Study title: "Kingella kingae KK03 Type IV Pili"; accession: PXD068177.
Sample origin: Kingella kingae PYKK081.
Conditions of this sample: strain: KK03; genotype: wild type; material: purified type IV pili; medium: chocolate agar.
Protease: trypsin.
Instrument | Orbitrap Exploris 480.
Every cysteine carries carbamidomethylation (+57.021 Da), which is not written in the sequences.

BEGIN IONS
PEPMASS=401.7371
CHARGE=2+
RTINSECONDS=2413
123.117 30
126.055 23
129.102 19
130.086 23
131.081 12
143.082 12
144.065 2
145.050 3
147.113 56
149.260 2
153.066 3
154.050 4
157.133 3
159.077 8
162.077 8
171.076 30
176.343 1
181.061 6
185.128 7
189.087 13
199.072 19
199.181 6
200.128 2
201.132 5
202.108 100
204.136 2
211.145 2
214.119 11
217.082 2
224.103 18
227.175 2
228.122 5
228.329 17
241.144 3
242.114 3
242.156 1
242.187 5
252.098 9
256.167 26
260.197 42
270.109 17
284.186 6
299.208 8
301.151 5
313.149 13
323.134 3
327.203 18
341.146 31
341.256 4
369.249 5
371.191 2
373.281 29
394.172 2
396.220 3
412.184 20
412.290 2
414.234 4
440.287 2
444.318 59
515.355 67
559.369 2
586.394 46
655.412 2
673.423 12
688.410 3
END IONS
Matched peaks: y1-H2O = 129.102, y1-NH3 = 130.086, internal SA-CO = 131.081, internal AA = 143.082, y1 = 147.113, internal AL-CO = 157.133, internal SA = 159.077, internal AL = 185.128, a2 = 189.087, b2-H2O = 199.072, internal LI-CO = 199.181, internal AAA = 214.119, b2 = 217.082, internal LI = 227.175, y2-H2O = 242.187, internal AAL = 256.167, y2 = 260.197, b3-H2O = 270.109, internal SAAA = 301.151, internal AAAL = 327.203, b4-H2O = 341.146, internal AALI = 369.249, y3 = 373.281, b5-H2O = 412.184, y4 = 444.318, y5 = 515.355, y6 = 586.394, y7-H2O = 655.412, y7 = 673.423
Putative peptide: ESAAALIK
Confidence in the match: 99%
Alternative assignments: none close
Monoisotopic mass: 801.4596 Da
Precursor error: +0.0 ppm
Intensity explained: 63%
Backbone bonds with an ion: 7 of 7
From protein: Class B acid phosphatase (aphA, A0AAX2J241)
Taxon: Kingella kingae
Neutral mass: 801.460 Da